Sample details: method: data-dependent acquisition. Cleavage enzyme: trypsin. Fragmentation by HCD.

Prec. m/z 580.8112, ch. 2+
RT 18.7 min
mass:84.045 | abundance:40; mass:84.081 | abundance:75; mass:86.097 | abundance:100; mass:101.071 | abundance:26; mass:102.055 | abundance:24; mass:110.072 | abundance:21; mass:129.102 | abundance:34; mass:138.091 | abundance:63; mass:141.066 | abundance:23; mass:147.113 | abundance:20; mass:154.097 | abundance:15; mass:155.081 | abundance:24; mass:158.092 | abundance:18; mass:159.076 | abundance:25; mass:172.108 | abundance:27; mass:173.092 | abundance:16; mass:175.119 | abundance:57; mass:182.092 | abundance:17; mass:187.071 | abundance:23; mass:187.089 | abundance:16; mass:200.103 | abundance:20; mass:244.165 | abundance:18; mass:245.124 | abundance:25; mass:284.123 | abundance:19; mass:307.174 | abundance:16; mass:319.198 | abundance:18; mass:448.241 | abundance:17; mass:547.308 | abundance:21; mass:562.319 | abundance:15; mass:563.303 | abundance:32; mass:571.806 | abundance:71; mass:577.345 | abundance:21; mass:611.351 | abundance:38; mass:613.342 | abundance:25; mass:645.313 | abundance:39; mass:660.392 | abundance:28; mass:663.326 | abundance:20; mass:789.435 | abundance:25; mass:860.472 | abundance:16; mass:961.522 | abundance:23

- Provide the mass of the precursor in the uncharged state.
  1159.608 Da, found by subtracting 1.00728 from the m/z and multiplying the difference by 2.

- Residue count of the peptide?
  11 residues long.

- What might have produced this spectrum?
  QATAEIVETAK
Confidence: very strong
Alternative assignments: none

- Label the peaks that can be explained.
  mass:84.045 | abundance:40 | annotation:E-H2O immonium; mass:84.081 | abundance:75 | annotation:K-NH3 immonium; mass:86.097 | abundance:100 | annotation:L/I immonium; mass:101.071 | abundance:26 | annotation:a1; mass:102.055 | abundance:24 | annotation:E immonium; mass:110.072 | abundance:21 | annotation:?; mass:129.102 | abundance:34 | annotation:y1-H2O; mass:138.091 | abundance:63 | annotation:?; mass:141.066 | abundance:23 | annotation:?; mass:147.113 | abundance:20 | annotation:y1; mass:154.097 | abundance:15 | annotation:?; mass:155.081 | abundance:24 | annotation:?; mass:158.092 | abundance:18 | annotation:?; mass:159.076 | abundance:25 | annotation:?; mass:172.108 | abundance:27 | annotation:a2; mass:173.092 | abundance:16 | annotation:?; mass:175.119 | abundance:57 | annotation:?; mass:182.092 | abundance:17 | annotation:b2-H2O; mass:187.071 | abundance:23 | annotation:?; mass:187.089 | abundance:16 | annotation:?; mass:200.103 | abundance:20 | annotation:b2; mass:244.165 | abundance:18 | annotation:?; mass:245.124 | abundance:25 | annotation:?; mass:284.123 | abundance:19 | annotation:b3-NH3; mass:307.174 | abundance:16 | annotation:?; mass:319.198 | abundance:18 | annotation:y3; mass:448.241 | abundance:17 | annotation:y4; mass:547.308 | abundance:21 | annotation:y5; mass:562.319 | abundance:15 | annotation:?; mass:563.303 | abundance:32 | annotation:?; mass:571.806 | abundance:71 | annotation:precursor-H2O^2; mass:577.345 | abundance:21 | annotation:?; mass:611.351 | abundance:38 | annotation:?; mass:613.342 | abundance:25 | annotation:?; mass:645.313 | abundance:39 | annotation:?; mass:660.392 | abundance:28 | annotation:y6; mass:663.326 | abundance:20 | annotation:?; mass:789.435 | abundance:25 | annotation:y7; mass:860.472 | abundance:16 | annotation:y8; mass:961.522 | abundance:23 | annotation:y9

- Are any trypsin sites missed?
  The peptide contains none.

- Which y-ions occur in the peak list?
  y1, y3, y4, y5, y6, y7, y8 and y9.